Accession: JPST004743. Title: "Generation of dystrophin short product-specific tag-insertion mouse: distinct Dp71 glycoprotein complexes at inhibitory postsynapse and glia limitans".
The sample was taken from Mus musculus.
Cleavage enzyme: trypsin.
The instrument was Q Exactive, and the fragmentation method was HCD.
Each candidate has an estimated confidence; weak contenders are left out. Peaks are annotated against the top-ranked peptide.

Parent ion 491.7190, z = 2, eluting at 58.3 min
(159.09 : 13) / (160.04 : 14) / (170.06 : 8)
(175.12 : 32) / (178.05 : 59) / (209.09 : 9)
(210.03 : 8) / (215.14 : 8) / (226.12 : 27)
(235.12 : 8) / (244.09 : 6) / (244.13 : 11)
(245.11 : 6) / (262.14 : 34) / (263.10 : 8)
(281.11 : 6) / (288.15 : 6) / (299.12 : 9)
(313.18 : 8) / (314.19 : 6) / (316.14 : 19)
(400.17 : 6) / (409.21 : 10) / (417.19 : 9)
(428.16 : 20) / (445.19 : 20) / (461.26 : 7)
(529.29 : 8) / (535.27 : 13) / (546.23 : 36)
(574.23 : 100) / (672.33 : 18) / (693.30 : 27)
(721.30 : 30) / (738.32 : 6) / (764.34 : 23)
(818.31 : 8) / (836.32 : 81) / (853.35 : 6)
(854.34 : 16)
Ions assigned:
  262.14 y2 +DK
  409.21 y3 +F
  160.04 b1 +[+27.9949]-M
  316.14 b2 +R
  445.19 b3 +E
  574.23 b4 +E
  721.30 b5 +F
  836.32 b6 +D
  244.13 y2-H2O
  245.11 y2-NH3
  299.12 b2-NH3
  428.16 b3-NH3
  818.31 b6-H2O
  288.15 a2
  417.19 a3
  546.23 a4
  693.30 a5
  263.10 internal FD
Candidate: [+27.9949]-MREEFDK
Estimated confidence: 0.90
PTMs: formylation on the N-terminus
Formula: C41H63N11O15S
Mass error: +0.9 ppm
Intensity explained: 60%
Species: Mus musculus
Neutral mass: 981.423 Da
Stretches of unproven order: none